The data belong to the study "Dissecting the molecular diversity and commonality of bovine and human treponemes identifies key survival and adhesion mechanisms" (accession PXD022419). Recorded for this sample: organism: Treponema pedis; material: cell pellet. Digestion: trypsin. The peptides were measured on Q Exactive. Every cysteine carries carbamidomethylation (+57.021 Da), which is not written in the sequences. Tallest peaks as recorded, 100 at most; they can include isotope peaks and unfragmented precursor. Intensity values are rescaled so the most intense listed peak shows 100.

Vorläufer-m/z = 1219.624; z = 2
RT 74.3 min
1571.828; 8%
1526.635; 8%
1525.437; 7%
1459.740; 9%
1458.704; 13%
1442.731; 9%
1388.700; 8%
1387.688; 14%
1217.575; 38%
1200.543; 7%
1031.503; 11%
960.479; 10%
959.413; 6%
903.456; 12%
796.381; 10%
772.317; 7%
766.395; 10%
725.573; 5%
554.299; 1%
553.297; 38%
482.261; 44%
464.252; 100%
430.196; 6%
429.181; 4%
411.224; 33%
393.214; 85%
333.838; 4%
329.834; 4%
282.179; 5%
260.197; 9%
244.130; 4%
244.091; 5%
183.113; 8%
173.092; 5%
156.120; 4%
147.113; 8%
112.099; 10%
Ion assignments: b5-H2O at 464.252, b4-H2O at 393.214, b5 at 482.261, b6 at 553.297, y10 at 1217.575, b4 at 411.224, y12 at 1387.688, y7 at 903.456, y9 at 1031.503, y6 at 766.395, y8 at 960.479, b9 at 796.381, y2 at 260.197, y12 M+1 at 1388.700, y14 at 1571.828, a2 at 183.113, y1 at 147.113, internal-ADG at 244.091, a3 at 282.179, internal-TA at 173.092, internal-TAA at 244.130, b6 M+1 at 554.299
Candidate sequences: {"(pyro)-QVVTAAADGAIAGIWAGHYIDDIK": "99%"}
Mods: cyclisation to pyroglutamate on the N-terminus
Formula: C111H168N28O34
Calculated mass: 2437.2278 Da
Protein: Thioredoxin reductase (trxB, S6A3N3)
Residues: 287-310